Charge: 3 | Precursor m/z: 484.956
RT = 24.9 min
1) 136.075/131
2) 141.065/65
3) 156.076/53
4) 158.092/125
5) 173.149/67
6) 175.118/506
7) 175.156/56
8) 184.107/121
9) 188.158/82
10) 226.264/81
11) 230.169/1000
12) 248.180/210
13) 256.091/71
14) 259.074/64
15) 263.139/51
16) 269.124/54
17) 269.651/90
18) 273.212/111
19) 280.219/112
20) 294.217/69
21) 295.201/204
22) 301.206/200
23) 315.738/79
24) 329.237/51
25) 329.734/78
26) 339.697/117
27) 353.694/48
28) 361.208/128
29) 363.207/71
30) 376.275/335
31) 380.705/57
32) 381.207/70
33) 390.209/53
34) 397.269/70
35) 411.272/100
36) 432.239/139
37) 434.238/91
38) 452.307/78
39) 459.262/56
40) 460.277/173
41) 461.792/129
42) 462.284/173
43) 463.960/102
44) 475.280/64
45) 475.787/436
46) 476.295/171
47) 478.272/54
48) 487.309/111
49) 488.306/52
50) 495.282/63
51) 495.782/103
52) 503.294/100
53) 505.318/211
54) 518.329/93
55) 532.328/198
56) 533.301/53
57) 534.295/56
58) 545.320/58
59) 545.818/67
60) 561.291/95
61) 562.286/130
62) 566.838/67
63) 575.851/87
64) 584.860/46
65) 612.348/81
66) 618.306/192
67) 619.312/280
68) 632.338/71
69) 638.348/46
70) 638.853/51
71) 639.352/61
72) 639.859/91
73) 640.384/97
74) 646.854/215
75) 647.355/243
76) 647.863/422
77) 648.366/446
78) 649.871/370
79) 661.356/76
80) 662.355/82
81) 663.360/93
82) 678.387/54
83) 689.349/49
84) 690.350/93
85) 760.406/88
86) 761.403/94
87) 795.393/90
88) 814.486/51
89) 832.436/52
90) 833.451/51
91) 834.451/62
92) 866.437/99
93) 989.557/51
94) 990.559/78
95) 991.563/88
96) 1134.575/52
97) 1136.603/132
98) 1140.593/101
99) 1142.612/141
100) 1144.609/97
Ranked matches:
- (tmt)-K(tmt)AYELSQR: very high, 99%
Modifications: a TMT 6/10/11-plex tag on the N-terminus and a TMT 6/10/11-plex tag on K1
Theoretical neutral mass: 1451.8502 Da
Explained intensity: 26%
Bond coverage: 7 of 7
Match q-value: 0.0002
Protein match: Probable helicase senataxin (SETX, Q7Z333)
Protein positions: 1295-1302
Protein's organism: Homo sapiens
Observed mass: 1451.846 Da
Stretches of unproven order: none
Peak identities:
ion	m/z
tag ion	230.17
y1	175.12
b4 2+	475.79
b5 2+	532.33
imm(Y)	136.08
y1-NH3	158.09
b3 2+	411.27
y4	503.29
y7	866.44
y6	795.39
b6 2+	575.85
b2 2+	329.73
y5	632.34
b1 2+	294.22
b6-H2O 2+	566.84
y3	390.21

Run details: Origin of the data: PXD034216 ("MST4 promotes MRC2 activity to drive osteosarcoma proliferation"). Species of origin: Homo sapiens. Sample conditions: strain: SaOS-2; material: osteosarcoma cells; tmt mix: MST4 overexpression and empty vector control, three replicates each. For digestion, trypsin was used. MS/MS on Orbitrap Fusion, fragmentation by HCD.